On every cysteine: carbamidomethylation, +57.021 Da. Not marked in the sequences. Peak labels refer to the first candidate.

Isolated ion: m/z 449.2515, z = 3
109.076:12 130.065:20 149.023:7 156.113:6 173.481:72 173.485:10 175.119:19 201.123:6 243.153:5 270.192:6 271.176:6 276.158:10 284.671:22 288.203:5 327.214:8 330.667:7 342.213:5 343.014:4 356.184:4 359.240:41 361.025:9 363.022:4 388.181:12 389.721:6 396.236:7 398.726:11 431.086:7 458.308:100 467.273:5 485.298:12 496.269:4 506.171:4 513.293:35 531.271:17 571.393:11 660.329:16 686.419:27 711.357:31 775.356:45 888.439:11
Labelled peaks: y1+ at 175.119 | b2+ at 270.192 | y2-NH3+ at 271.176 | y2+ at 288.203 | b3+ at 327.214 | b5++ at 330.667 | y3-NH3+ at 342.213 | y3+ at 359.240 | b6++ at 388.181 | y4+ at 458.308 | a4+ at 485.298 | b4-NH3+ at 496.269 | internal-GWM(ox)D at 506.171 | b4+ at 513.293 | y5+ at 571.393 | b5+ at 660.329 | y6+ at 686.419 | b6-CH4SO+ at 711.357 | b6+ at 775.356 | b7+ at 888.439
Call: RIGWM(ox)DIVALR (firm, 99%)
Formula: C60H100N18O15S
Theoretical neutral mass: 1344.7336 Da
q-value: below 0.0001
Species: Chlamydomonas reinhardtii
Observed mass: 1344.733 Da
Order not fixed by the main ion series: R1-I2

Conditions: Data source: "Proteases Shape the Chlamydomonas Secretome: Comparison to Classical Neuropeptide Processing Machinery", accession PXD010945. Sample species: Chlamydomonas reinhardtii. The sample: material: soluble secretome of mating gametes; extract: SDS-PAGE gel slice, tryptic digest. Digested with trypsin. Spectra were acquired by HCD fragmentation; the instrument was Orbitrap Fusion.